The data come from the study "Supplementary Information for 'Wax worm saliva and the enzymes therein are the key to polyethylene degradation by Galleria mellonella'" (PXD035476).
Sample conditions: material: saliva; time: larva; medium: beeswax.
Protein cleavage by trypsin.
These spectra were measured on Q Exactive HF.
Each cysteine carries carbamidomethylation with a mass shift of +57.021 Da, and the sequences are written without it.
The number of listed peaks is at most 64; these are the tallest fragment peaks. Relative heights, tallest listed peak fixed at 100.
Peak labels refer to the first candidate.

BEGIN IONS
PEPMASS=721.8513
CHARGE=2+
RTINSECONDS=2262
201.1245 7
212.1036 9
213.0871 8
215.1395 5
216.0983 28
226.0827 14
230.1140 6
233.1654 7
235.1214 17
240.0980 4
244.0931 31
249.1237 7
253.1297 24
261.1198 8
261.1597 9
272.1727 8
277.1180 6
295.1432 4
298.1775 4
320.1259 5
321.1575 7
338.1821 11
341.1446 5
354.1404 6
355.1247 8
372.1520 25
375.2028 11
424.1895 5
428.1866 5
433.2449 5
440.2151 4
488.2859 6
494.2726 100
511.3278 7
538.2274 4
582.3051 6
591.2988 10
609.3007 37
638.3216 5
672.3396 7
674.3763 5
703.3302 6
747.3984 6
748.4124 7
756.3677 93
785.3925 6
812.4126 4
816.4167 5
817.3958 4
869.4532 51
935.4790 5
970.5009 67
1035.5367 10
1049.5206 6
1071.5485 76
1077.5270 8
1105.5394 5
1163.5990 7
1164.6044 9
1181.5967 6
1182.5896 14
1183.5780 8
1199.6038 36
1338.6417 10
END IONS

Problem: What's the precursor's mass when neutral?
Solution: That works out to 1441.688 Da: (m/z − 1.00728) × 2.

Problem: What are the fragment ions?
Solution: 212.1036 internal-QT-H2O, 215.1395 internal-TL, 216.0983 a2, 226.0827 b2-H2O, 230.1140 internal-QT, 233.1654 internal-LF-CO, 244.0931 b2, 261.1597 internal-LF, 320.1259 internal-FN(deam)G, 321.1575 y2-NH3, 338.1821 y2, 354.1404 b3-H2O, 355.1247 b3-NH3, 372.1520 b3, 494.2726 y4, 591.2988 y10-H2O^2, 609.3007 y5, 756.3677 y6, 869.4532 y7, 970.5009 y8, 1071.5485 y9, 1181.5967 y10-H2O, 1182.5896 y10-NH3, 1199.6038 y10

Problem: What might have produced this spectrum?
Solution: NEQTTLFN(deam)GVYR (near certain, 99%)

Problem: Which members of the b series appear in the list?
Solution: b2 and b3.